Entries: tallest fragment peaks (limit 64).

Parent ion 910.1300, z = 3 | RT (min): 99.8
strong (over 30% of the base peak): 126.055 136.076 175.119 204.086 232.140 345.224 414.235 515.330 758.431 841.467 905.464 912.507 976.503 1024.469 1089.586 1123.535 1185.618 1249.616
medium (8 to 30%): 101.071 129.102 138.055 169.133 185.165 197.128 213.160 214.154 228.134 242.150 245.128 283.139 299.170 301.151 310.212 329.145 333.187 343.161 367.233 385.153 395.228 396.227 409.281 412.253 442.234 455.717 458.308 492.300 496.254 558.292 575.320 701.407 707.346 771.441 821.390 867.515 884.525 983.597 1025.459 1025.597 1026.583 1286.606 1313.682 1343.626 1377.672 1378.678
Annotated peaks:
- 175.119: y1
- 232.140: y2
- 333.187: y3
- 496.254: y4
- 707.346: y6
- 1024.469: y7
- 1123.535: y8
- 1286.606: y9
- 1343.626: y10
- 242.150: b2
- 299.170: b3
- 412.253: b4
- 575.320: b5
- 771.441: b7
- 884.525: b8
- 983.597: b9
- 395.228: b4-NH3
- 558.292: b5-NH3
- 101.071: a1
- 214.154: a2
- 310.212: int(PVL)
- 409.281: int(PVLV)
- 136.076: Imm-Y
Candidates:
1. QIGLYPVLVIDSSGYVN[HexNAc]PNYTGR	80%
2. QIGLYPVLVIDSSGYVNPN[HexNAc]YTGR	10%
The site of the modification is ambiguous.
Protein: Polymeric immunoglobulin receptor (PIGR, P01833)
Taxon: Homo sapiens
Precursor neutral mass: 2727.368 Da

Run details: The study's record names Mycobacterium tuberculosis and Homo sapiens. Sample conditions: extract: FASP tryptic digest. Protein cleavage by trypsin. Acquisition: HCD on Q Exactive.